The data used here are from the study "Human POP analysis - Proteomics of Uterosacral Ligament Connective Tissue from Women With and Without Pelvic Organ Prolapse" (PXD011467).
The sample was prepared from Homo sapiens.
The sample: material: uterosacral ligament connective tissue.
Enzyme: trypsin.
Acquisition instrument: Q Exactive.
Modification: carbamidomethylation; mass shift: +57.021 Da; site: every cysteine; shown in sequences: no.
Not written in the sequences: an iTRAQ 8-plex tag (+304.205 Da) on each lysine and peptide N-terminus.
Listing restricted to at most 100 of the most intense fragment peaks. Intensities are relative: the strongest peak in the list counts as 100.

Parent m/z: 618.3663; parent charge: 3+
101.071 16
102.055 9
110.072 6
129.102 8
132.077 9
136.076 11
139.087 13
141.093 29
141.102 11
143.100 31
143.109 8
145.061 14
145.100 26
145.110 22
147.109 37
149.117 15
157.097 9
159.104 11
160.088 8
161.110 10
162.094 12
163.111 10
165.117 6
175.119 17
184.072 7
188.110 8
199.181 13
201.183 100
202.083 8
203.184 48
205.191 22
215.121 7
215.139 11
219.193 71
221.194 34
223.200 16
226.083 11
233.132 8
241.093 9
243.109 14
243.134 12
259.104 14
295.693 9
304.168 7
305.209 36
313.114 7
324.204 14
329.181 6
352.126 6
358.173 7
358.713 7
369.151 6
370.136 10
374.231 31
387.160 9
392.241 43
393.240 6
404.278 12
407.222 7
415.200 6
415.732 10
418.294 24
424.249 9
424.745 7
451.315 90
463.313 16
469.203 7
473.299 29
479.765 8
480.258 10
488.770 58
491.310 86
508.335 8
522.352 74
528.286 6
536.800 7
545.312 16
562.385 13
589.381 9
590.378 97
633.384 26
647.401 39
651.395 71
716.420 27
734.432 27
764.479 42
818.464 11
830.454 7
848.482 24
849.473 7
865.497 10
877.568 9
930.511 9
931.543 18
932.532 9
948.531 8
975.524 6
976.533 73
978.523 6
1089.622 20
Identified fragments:
m/z 451.315: y1 +K
m/z 522.352: y2 +A
m/z 651.395: y3 +E
m/z 764.479: y4 +I
m/z 877.568: y5 +L
m/z 392.241: b1 +S
m/z 491.310: b2 +V
m/z 590.378: b3 +V
m/z 647.401: b4 +G
m/z 734.432: b5 +S
m/z 848.482: b6 +N
m/z 976.533: b7 +Q
m/z 1089.622: b8 +L
m/z 633.384: y3-H2O
m/z 374.231: y4-NH3++
m/z 473.299: b2-H2O
m/z 716.420: b5-H2O
m/z 463.313: a2
m/z 562.385: a3
m/z 948.531: a7
m/z 129.102: internal VG-CO
m/z 145.061: internal GS
m/z 157.097: internal VG
m/z 184.072: internal SN-H2O
m/z 202.083: internal SN
m/z 215.139: internal IE-CO
m/z 241.093: internal GSN-H2O
m/z 243.109: internal NQ
m/z 243.134: internal IE
m/z 259.104: internal GSN
m/z 358.173: internal VGSN
m/z 387.160: internal GSNQ
m/z 101.071: immonium Q
m/z 102.055: immonium E
m/z 305.209: whole tag
Peptide call: SVVGSNQLIEAK
Estimated confidence: 99%
Modified residues: only the fixed ones; Chemical formula: C67[13C]14H141N21[15N]2O25; Monoisotopic mass: 1852.0879 Da; Intensity explained: 51%; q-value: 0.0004; Termini: one end was not made by the enzyme; Stretches of unproven order: none